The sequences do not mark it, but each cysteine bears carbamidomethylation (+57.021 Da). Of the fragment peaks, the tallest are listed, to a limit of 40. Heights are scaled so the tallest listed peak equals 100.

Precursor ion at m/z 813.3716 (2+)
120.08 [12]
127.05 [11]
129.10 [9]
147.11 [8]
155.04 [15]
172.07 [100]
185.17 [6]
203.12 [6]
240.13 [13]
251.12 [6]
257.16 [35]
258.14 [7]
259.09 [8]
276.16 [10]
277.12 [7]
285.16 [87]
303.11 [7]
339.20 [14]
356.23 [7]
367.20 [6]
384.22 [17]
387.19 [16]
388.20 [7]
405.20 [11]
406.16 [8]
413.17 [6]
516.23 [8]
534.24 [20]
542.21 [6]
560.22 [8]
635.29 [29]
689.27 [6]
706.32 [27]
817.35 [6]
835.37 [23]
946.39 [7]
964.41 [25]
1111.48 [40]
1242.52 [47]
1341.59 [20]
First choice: GNIVMFEEATEEEK
Posterior probability: 99%
Molecular formula: C69H108N16O27S | Calculated monoisotopic mass: 1624.7291 Da | Mass error: -0.2 ppm | Intensity explained: 86% | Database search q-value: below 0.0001 | Measured neutral mass: 1624.729 Da
Marked peaks:
120.08 [12] "immonium F"
127.05 [11] "unknown"
129.10 [9] "y1-H2O"
147.11 [8] "y1"
155.04 [15] "b2-NH3"
172.07 [100] "b2"
185.17 [6] "unknown"
203.12 [6] "unknown"
240.13 [13] "unknown"
251.12 [6] "unknown"
257.16 [35] "a3"
258.14 [7] "y2-H2O"
259.09 [8] "int EE"
276.16 [10] "y2"
277.12 [7] "int FE"
285.16 [87] "b3"
303.11 [7] "unknown"
339.20 [14] "unknown"
356.23 [7] "a4"
367.20 [6] "b4-NH3"
384.22 [17] "b4"
387.19 [16] "y3-H2O"
388.20 [7] "unknown"
405.20 [11] "y3"
406.16 [8] "int FEE"
413.17 [6] "unknown"
516.23 [8] "y4-H2O"
534.24 [20] "y4"
542.21 [6] "unknown"
560.22 [8] "unknown"
635.29 [29] "y5"
689.27 [6] "unknown"
706.32 [27] "y6"
817.35 [6] "y7-H2O"
835.37 [23] "y7"
946.39 [7] "y8-H2O"
964.41 [25] "y8"
1111.48 [40] "y9"
1242.52 [47] "y10"
1341.59 [20] "y11"

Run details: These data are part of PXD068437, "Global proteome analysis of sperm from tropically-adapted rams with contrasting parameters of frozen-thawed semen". In terms of species, the sample is from Ovis aries. Recorded for this sample: strain: hair sheep. Protease used: trypsin. Run on Q Exactive Plus.